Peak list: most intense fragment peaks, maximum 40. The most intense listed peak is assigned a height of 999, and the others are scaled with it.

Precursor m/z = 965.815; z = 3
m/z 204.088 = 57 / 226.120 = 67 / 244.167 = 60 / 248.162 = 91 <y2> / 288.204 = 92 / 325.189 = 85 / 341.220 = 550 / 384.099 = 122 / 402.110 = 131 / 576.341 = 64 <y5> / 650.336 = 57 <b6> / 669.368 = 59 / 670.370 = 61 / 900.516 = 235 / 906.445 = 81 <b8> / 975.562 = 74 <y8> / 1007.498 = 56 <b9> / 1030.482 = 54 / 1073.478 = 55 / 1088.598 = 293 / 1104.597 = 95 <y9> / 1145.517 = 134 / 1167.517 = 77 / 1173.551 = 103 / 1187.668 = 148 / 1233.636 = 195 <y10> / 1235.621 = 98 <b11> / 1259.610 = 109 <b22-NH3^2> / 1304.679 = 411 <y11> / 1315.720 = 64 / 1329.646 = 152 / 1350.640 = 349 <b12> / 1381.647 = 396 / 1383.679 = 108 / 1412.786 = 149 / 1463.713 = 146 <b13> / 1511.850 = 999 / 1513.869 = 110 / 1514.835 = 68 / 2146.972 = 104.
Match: ALQEAHQQTLDDLQAEEDK[Carbamidomethyl]VNTLTK [tentative]; else ALQEAHQQTLDDLQAEED[Carbamidomethyl]KVNTLTK [doubtful]
Too few site-determining ions to place the modification firmly.
Precursor neutral mass: 2894.423 Da

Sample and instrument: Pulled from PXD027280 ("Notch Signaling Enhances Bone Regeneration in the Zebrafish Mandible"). Source organism: Danio rerio. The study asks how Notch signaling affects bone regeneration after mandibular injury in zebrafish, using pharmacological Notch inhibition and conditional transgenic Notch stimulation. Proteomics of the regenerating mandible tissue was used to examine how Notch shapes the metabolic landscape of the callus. Recorded for this sample: material: regenerating mandible tissue. Proteolysis: trypsin. These spectra were measured on Q Exactive HF. These are deconvoluted peaks, so an ion of higher charge, the precursor included, can appear at its 1+ m/z.